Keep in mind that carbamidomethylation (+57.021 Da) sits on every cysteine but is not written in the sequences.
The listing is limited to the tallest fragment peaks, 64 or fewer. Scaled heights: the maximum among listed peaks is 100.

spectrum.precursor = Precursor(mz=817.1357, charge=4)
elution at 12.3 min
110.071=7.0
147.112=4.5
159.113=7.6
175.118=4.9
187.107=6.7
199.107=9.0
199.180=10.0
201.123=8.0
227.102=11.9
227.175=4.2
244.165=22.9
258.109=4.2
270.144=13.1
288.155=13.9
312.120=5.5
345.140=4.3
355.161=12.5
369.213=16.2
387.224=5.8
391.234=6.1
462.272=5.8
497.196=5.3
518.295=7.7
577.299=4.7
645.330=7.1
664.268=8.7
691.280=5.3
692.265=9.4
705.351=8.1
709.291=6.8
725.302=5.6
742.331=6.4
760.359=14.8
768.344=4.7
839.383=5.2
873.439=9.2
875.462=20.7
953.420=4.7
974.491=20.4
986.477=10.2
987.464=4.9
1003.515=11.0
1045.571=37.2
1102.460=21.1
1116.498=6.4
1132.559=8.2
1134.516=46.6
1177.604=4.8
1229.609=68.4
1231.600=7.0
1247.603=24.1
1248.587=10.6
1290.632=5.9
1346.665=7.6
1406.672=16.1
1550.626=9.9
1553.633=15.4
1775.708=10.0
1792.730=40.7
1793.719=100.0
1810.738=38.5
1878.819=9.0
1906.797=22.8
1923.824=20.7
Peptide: QEAADGHPAMSSHFTQDLLPEQGIQDAFPK, strong, 90%
Mods: none
Chemical formula: C142H213N39O48S
Precursor mass error: -0.3 ppm
Intensity explained: 57%
Bond coverage: 14 of 29
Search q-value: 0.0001
Precursor neutral mass: 3264.514 Da
Explained peaks: y1 = 147.112; y2 = 244.165; y3 = 391.234; y4 = 462.272; y5 = 577.299; y6 = 705.351; y8 = 875.462; y9 = 1003.515; y10 = 1132.559; y11 = 1229.609; b2 = 258.109; b7 = 709.291; b17 = 1810.738; b18 = 1923.824; y9-NH3 = 986.477; b3-NH3 = 312.120; b5-H2O = 497.196; b7-H2O = 691.280; b7-NH3 = 692.265; b14-NH3^2+ = 725.302; b15-NH3 = 1550.626; b17-H2O = 1792.730; b17-NH3 = 1793.719; b18-NH3 = 1906.797; b18-H2O^2+ = 953.420; internal-PE-CO = 199.107; internal-LL-CO = 199.180; internal-PE = 227.102; internal-LL = 227.175; internal-TQD = 345.140; internal-PEQ = 355.161; immonium H = 110.071

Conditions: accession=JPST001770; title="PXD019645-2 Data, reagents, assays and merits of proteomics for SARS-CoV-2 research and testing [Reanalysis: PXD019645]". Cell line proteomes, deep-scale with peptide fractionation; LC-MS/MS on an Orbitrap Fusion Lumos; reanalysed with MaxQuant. Proteolytic enzyme: trypsin. Spectrometer: Orbitrap Fusion Lumos.